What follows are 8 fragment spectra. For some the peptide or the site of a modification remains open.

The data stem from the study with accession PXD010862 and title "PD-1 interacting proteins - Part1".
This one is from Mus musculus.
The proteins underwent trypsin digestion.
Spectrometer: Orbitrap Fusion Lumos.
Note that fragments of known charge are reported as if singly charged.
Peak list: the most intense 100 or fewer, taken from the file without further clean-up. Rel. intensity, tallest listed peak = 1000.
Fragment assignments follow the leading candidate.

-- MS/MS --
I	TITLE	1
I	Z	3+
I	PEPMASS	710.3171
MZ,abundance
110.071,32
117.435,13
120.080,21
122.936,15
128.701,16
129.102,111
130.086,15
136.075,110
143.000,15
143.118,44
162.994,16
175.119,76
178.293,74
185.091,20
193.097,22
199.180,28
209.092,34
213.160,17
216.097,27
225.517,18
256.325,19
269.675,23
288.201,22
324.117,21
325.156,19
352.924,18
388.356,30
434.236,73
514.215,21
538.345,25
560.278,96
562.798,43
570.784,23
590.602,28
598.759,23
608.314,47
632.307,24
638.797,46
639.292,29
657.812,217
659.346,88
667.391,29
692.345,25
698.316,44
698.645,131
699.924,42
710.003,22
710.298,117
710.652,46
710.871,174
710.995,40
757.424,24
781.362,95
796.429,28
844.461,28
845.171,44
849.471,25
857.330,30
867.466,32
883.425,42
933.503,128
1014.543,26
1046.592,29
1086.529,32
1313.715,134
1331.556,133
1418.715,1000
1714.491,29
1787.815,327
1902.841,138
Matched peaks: y1 (175.12), y2 (288.20), y4 (538.35), y4 2+ (269.68), y5 (667.39), y6 (796.43), y7 (867.47), y7 2+ (434.24), y12 2+ (638.80), y15 2+ (781.36), y17 (1787.82), y18 (1902.84), b2-H2O (209.09), b3-H2O (324.12), H immonium (110.07)
Best match: EPDPEDAVGGSGEAEEHLIR, carrying a sodium ion in place of a proton (+21.982 Da) at an undetermined site
ID confidence: high, 90%
From protein: Lymphocyte-specific protein 1 (Lsp1, P19973); Taxon: Mus musculus

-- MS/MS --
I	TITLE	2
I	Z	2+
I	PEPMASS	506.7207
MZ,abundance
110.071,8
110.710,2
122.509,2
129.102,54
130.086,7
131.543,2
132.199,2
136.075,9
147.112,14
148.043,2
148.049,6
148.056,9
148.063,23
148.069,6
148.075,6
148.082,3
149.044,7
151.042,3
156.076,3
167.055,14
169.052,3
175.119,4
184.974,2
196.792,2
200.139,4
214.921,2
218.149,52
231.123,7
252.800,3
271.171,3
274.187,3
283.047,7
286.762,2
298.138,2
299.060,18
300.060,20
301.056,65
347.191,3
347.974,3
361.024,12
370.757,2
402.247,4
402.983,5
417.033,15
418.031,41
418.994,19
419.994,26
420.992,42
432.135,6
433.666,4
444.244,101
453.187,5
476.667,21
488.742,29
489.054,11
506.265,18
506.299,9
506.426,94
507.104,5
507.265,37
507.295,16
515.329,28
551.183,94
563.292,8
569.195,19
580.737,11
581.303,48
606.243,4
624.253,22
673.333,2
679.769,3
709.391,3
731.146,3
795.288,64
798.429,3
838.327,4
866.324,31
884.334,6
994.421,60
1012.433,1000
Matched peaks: y1 (147.11), y2 (218.15), y3 (347.19), y4 (444.24), y5 (581.30), y6 (709.39), b3 (432.14), b4 (569.20), b6 (795.29), b7 (866.32), b7 2+ (433.67), y1-H2O (129.10), y1-NH3 (130.09), y2-H2O (200.14), y5-H2O (563.29), b4-H2O (551.18), a7 (838.33), parent (1012.43), internal-PEA (298.14), H immonium (110.07)
Best match: C(pyrocam)C(cam)KHPEAK
ID confidence: moderate, 75%
Other contenders: something else - very low, 25%

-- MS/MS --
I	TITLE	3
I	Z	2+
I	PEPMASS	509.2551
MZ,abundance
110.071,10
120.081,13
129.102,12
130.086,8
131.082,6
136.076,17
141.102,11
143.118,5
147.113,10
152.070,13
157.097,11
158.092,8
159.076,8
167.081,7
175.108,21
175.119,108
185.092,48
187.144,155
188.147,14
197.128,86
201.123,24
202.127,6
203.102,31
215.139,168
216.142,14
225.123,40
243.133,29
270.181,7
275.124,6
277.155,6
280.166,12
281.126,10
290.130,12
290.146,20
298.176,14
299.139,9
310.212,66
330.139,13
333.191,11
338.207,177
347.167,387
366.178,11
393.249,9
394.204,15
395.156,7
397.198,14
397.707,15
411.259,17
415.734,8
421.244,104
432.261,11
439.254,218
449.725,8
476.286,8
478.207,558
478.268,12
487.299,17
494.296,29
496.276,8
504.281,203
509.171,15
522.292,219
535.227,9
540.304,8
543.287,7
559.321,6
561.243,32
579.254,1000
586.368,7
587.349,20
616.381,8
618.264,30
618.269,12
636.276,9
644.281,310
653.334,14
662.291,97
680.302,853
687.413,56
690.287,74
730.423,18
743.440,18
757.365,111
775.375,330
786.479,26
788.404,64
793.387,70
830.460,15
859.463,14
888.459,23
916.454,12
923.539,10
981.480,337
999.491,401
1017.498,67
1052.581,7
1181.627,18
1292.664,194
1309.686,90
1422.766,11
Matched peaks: -
Best match: no reliable match

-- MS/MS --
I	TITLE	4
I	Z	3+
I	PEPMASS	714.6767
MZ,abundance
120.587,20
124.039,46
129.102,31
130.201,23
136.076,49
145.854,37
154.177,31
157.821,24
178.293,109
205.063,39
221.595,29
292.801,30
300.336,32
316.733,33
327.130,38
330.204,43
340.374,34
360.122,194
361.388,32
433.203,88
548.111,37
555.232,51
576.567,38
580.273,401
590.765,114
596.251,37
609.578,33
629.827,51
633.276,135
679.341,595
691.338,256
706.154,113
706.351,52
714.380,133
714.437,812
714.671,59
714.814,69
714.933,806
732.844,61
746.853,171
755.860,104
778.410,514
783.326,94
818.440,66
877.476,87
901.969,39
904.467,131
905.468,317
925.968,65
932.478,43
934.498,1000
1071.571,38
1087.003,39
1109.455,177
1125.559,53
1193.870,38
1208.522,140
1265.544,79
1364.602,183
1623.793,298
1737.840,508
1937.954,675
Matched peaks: y4 (433.20), y5 (580.27), y6 (679.34), y7 (778.41), y8 (877.48), y9 (934.50), y13 2+ (691.34), y14 2+ (755.86), y15 (1623.79), y16 (1737.84), y17 2+ (925.97), y18 (1937.95), b2 (205.06), b10 (1109.46), b11 (1208.52), b12 (1265.54), b13 (1364.60), y1-H2O (129.10), y14-H2O 2+ (746.85), parent 3+ (714.67)
Best match: GM(ox)SLNLEPDNVGVVVFGNDK plus a sodium ion in place of a proton (+21.982 Da), site not determined
ID confidence: high, 90%
From protein: ATP synthase F(1) complex subunit alpha, mitochondrial (Atp5f1a, Q03265); Taxon: Mus musculus

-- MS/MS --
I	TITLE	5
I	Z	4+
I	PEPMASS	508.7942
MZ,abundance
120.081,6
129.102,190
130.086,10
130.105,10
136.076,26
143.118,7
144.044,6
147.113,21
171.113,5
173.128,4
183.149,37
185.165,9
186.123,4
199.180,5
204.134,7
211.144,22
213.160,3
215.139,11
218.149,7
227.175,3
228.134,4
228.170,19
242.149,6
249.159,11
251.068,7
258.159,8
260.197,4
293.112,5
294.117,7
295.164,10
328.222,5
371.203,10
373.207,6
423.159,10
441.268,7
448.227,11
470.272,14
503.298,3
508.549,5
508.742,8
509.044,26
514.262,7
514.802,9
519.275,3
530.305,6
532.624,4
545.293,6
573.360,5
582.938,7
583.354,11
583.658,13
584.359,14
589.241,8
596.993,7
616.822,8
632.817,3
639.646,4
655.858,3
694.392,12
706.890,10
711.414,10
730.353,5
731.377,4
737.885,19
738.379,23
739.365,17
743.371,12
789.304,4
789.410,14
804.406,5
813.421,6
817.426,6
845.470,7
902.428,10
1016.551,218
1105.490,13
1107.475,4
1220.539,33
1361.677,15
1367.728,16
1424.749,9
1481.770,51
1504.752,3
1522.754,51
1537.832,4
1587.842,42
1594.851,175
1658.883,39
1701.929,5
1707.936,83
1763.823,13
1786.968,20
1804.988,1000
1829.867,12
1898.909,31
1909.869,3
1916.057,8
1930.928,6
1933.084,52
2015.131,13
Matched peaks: y1 (147.11), y2 (218.15), y5 (573.36), y7 (817.43), y11 (1367.73), y12 (1481.77), y13 (1594.85), y14 (1707.94), y15 (1804.99), y16 (1933.08), b2 (228.17), b14 (1701.93), y1-H2O (129.10), y1-NH3 (130.09), y13-NH3 2+ (789.41), y14-H2O 2+ (845.47), y15-H2O (1786.97), y16-NH3 (1916.06), b2-NH3 (211.14), internal-LL-CO (199.18), internal-LL (227.18), internal-LN (228.13), y1-H2O M+1 (130.11)
Best match: VKPLLNSIRH(cam)EDELLAK
ID confidence: very low, 20%
Other contenders: VKPLLNSIRHEDE(cam)LLAK - very low, 10%; VKPLLNSIRHE(cam)DELLAK - very low, 5%; something else - moderate, 65%

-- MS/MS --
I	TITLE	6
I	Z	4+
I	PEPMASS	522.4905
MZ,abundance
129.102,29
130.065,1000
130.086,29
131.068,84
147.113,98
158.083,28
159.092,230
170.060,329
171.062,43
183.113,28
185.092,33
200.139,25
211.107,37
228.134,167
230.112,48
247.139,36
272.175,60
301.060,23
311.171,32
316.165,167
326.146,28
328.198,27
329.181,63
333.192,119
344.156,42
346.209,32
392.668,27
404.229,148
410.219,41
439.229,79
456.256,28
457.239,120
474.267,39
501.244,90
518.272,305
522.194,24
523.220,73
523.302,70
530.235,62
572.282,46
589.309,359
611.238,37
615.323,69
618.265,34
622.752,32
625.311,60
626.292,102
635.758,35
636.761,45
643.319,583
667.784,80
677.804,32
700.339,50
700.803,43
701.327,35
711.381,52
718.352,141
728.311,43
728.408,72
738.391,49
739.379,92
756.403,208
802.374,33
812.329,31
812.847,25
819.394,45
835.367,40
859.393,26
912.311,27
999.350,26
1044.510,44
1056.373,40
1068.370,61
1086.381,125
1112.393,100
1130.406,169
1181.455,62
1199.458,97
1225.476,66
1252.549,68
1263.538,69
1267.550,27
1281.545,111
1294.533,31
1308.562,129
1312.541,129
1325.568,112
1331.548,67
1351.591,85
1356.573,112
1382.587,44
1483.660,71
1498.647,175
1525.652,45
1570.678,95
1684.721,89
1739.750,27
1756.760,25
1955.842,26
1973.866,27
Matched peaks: -
Best match: not identified

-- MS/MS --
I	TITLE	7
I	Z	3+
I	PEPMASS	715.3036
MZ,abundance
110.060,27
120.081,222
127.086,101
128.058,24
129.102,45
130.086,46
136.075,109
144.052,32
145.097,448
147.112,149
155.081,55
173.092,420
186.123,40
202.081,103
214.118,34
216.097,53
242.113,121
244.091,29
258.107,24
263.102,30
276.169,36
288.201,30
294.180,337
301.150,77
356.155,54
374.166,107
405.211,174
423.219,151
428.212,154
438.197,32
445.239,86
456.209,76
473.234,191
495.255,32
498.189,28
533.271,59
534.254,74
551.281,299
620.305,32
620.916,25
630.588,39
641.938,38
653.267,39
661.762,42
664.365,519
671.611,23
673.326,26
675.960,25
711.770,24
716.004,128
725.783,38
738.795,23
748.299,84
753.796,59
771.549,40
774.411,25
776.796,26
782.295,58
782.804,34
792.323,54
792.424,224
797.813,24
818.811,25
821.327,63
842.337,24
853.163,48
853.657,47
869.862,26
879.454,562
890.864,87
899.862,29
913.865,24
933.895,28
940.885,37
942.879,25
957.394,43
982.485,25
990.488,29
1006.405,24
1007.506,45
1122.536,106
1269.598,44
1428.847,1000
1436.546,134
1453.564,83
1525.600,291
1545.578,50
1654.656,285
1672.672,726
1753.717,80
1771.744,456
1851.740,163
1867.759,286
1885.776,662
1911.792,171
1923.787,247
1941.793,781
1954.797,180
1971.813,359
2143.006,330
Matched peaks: y1 (147.11), y2 (294.18), y3 (423.22), y4 (551.28), y5 (664.37), y6 (792.42), y7 (879.45), y8 (1007.51), y10 2+ (661.76), y11 (1453.56), y16 (1971.81), b2 (173.09), b4 (374.17), b5 (473.23), b6 (620.31), y1-H2O (129.10), y1-NH3 (130.09), y2-H2O (276.17), y3-H2O (405.21), y4-H2O (533.27), y4-NH3 (534.25), y6-H2O (774.41), y8-NH3 (990.49), y8-H2O 2+ (495.26), y11-NH3 (1436.55), y12-H2O 2+ (753.80), y14-NH3 (1753.72), y15-NH3 (1867.76), y15-H2O 2+ (933.90), y16-NH3 (1954.80), b2-H2O (155.08), b3-H2O (242.11), b4-H2O (356.16), b5-NH3 (456.21), b7-H2O (673.33), a2 (145.10), a5 (445.24), internal-NV-CO (186.12), internal-SN (202.08), internal-NV (214.12), internal-QS (216.10), internal-QE (258.11), internal-SNV (301.15), F immonium (120.08)
Best match: ATSNVFAMFDQSQIQEFK + an iron(III) ion in place of three protons (+52.911 Da) (site open)
ID confidence: high, 90%

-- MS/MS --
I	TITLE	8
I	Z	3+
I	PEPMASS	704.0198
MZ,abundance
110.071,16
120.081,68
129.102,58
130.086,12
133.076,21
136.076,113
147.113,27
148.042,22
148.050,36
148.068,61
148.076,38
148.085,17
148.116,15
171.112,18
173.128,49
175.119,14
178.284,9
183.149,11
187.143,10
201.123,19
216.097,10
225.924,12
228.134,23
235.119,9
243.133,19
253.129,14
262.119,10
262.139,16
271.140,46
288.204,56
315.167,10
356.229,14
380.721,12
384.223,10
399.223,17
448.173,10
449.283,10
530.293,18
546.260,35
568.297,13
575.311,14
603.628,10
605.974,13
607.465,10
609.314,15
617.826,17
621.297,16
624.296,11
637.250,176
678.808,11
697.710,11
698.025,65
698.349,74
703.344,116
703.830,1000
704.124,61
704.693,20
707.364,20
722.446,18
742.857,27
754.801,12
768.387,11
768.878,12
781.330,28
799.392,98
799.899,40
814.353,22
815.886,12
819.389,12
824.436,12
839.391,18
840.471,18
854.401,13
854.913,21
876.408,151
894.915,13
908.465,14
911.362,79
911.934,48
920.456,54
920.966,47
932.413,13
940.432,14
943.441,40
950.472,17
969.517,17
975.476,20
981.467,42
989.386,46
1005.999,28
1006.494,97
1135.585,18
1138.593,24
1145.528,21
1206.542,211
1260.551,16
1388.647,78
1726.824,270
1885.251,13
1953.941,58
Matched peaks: y1 (175.12), y2 (288.20), y5 (575.31), y7 (819.39), y8 (876.41), y9 (975.48), y12 2+ (678.81), y13 2+ (742.86), y14 2+ (799.39), y15 (1726.82), y16 2+ (920.46), y17 (1953.94), y18 2+ (1006.00), b3 (271.14), b4 (384.22), b10 (1135.59), b10 2+ (568.30), b11 2+ (617.83), b14 2+ (768.39), b17 2+ (911.93), y15-H2O 2+ (854.91), b3-H2O (253.13), b6-NH3 (609.31), a2 (129.10), a4 (356.23), parent-H2O 3+ (698.03), parent-NH3 3+ (698.35), y14 2+ M+1 (799.90), y16 2+ M+1 (920.97)
Best match: VGNIEIKDLMVGDEASELR and a sodium ion in place of a proton (+21.982 Da), position not fixed by the fragments
ID confidence: high, 90%